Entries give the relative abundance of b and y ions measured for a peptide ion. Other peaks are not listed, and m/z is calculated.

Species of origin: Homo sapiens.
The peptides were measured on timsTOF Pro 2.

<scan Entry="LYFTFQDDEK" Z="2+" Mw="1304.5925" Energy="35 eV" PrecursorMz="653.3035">
<m_z>882.384 525.271 506.209 1029.452 277.155 781.336 424.223 276.155 1030.452 800.398 634.268 391.182 1192.516</m_z>
<relInt>100 78 70 61 58 55 49 44 32 31 29 24 22</relInt>
<ion>"y7" "b4" "y4" "y8" "b2" "y6" "b3" "y2" "b8" "b6" "y5" "y3" "y9"</ion>
</scan>

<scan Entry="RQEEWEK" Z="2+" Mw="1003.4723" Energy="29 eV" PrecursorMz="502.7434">
<m_z>729.331 543.252 591.277 276.155 414.210 848.378 285.167 858.374 462.235</m_z>
<relInt>100 55 34 33 29 24 21 17 7</relInt>
<ion>"b5" "b4" "y4" "y2" "b3" "y6" "b2" "b6" "y3"</ion>
</scan>

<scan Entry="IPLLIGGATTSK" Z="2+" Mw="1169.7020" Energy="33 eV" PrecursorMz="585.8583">
<m_z>734.404 324.228 621.320 211.144 847.488 437.312 564.299 960.572 335.193 436.240 664.439 234.145 607.418 1057.625 507.277 550.396 735.476</m_z>
<relInt>100 67 63 35 32 30 21 20 17 15 15 10 8 8 4 3 3</relInt>
<ion>"y8" "b3" "y7" "b2" "y9" "b4" "y6" "y10" "y3" "y4" "b7" "y2" "b6" "y11" "y5" "b5" "b8"</ion>
</scan>

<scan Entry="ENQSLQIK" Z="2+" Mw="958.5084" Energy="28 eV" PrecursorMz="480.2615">
<m_z>588.372 388.255 501.340 260.197 372.151 572.267 716.430 459.183 830.473 244.093</m_z>
<relInt>100 79 79 77 48 33 27 26 26 24</relInt>
<ion>"y5" "y3" "y4" "y2" "b3" "b5" "y6" "b4" "y7" "b2"</ion>
</scan>

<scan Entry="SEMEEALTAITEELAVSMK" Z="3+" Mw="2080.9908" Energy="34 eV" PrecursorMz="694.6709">
<m_z>606.208 278.153 535.291 348.122 777.417 790.329 677.245 906.460 560.800 217.082 1007.508 477.165 648.375 891.376 464.254 1120.592 365.185</m_z>
<relInt>100 86 86 85 76 72 66 66 60 53 48 41 36 36 24 21 19</relInt>
<ion>"b5" "y2" "y5" "b3" "y7" "b7" "b6" "y8" "y10++" "b2" "y9" "b4" "y6" "b8" "y4" "y10" "y3"</ion>
</scan>

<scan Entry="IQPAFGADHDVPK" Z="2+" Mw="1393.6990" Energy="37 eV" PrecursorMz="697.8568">
<m_z>985.474 343.234 595.320 458.261 1153.564 244.166 781.384</m_z>
<relInt>100 96 87 83 47 43 26</relInt>
<ion>"y9" "y3" "y5" "y4" "y11" "y2" "y7"</ion>
</scan>

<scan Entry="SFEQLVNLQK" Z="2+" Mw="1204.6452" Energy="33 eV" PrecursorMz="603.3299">
<m_z>601.367 502.298 605.293 492.209 842.509 714.451 364.150 971.552 275.171</m_z>
<relInt>100 92 92 85 83 66 49 45 32</relInt>
<ion>"y5" "y4" "b5" "b4" "y7" "y6" "b3" "y8" "y2"</ion>
</scan>

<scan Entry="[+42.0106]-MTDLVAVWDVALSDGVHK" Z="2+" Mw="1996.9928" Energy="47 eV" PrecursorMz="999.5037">
<m_z>503.217 602.285 390.133 673.323 826.442 772.391 642.321 284.172 755.405 555.289 440.262 958.470 1040.537 925.510 383.240 1226.616 1073.497 1396.722 1325.685</m_z>
<relInt>100 93 73 66 35 34 30 26 23 22 22 18 16 15 10 9 8 8 4</relInt>
<ion>"b4" "b5" "b3" "b6" "y8" "b7" "y6" "y2" "y7" "y5" "y4" "b8" "y10" "y9" "y3" "y11" "b9" "y13" "y12"</ion>
</scan>

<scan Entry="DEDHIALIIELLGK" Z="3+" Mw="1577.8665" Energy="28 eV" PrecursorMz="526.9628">
<m_z>672.429 559.345 360.104 430.302 610.247 794.368 497.163 317.218 681.284 785.513</m_z>
<relInt>100 92 75 58 45 44 35 31 30 27</relInt>
<ion>"y6" "y5" "b3" "y4" "b5" "b7" "b4" "y3" "b6" "y7"</ion>
</scan>

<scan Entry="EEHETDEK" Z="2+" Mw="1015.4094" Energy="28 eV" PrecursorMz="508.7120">
<m_z>492.230 391.182 621.273 525.194 870.311 626.242 758.332 741.269 396.151 276.155</m_z>
<relInt>100 89 85 77 77 69 67 57 41 21</relInt>
<ion>"y4" "y3" "y5" "b4" "b7" "b5" "y6" "b6" "b3" "y2"</ion>
</scan>

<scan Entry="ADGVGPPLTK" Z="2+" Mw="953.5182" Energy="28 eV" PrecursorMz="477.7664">
<m_z>612.372 555.350 244.093 361.245 458.297 768.461 343.161 248.160 883.488 711.440</m_z>
<relInt>100 33 27 25 21 20 14 13 8 3</relInt>
<ion>"y6" "y5" "b3" "y3" "y4" "y8" "b4" "y2" "y9" "y7"</ion>
</scan>